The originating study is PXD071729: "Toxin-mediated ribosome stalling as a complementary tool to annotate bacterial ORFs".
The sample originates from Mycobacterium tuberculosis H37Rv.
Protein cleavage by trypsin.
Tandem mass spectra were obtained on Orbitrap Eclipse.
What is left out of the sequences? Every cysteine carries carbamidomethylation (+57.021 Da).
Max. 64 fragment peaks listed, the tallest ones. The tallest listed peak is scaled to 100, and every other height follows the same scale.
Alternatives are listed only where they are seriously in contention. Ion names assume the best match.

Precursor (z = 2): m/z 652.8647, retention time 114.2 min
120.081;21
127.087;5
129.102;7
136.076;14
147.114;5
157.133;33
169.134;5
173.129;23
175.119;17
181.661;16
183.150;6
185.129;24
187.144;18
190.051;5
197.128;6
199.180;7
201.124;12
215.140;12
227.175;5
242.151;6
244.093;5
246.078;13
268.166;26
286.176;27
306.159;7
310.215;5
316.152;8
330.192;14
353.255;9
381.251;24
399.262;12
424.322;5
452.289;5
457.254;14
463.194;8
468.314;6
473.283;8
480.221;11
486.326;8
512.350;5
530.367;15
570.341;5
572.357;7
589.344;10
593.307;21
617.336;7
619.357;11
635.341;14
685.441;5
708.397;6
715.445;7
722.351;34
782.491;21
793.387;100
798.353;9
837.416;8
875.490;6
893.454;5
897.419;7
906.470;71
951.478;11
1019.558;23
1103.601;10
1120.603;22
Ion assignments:
- y1 +R, 175.119
- y3 +W[+31.9898]S, 480.221
- y4 +L, 593.307
- y5 +E, 722.351
- y6 +A, 793.387
- y7 +L, 906.470
- y8 +L, 1019.558
- y9 +T, 1120.603
- b2 +AL, 185.129
- b3 +T, 286.176
- b4 +L, 399.262
- b5 +L, 512.350
- y3-NH3, 463.194
- b3-H2O, 268.166
- b4-H2O, 381.251
- a2, 157.133
- internal LT-CO, 187.144
- internal LT-H2O, 197.128
- internal LL-CO, 199.180
- internal LT, 215.140
- internal LL, 227.175
Assignment: ALTLLAELW[+31.9898]SR, fairly high
Elemental formula: C59H97N15O18
Monoisotopic mass: 1303.7136 Da
Mass error: +1.0 ppm
Share of listed intensity explained: 56%
Bonds covered: 8 of 10
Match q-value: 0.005
From protein: Probable succinate dehydrogenase [iron-sulfur subunit] (Succinic dehydrogenase) (Rv0248c, O53670)
Observed mass: 1303.715 Da
Order taken from the database: A1-L2, W9-S10